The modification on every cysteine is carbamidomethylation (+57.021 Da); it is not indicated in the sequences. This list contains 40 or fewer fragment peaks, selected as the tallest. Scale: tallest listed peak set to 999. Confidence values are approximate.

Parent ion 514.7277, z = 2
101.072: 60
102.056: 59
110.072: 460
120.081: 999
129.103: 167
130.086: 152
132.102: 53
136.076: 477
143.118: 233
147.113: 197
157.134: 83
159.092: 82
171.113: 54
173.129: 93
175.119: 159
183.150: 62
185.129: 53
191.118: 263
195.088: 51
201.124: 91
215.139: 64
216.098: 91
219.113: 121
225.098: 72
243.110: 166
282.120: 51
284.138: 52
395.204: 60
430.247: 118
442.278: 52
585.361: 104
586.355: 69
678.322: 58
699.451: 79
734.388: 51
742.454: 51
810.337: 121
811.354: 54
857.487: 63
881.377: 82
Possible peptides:
  FAGSEFFHS | 60%
Fragment matches: immonium E at 102.056; immonium H at 110.072; immonium F at 120.081; a2+ at 191.118; int(AGS) at 216.098; b2+ at 219.113; y2-H2O+ at 225.098; y2+ at 243.110; y7+ at 810.337; y8+ at 881.377

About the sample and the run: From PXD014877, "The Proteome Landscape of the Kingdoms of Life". Conditions of this sample: organism: Gallus gallus; fraction: high-pH fraction 7. Digest: trypsin. The instrument in this experiment was Q Exactive; ions were fragmented by HCD.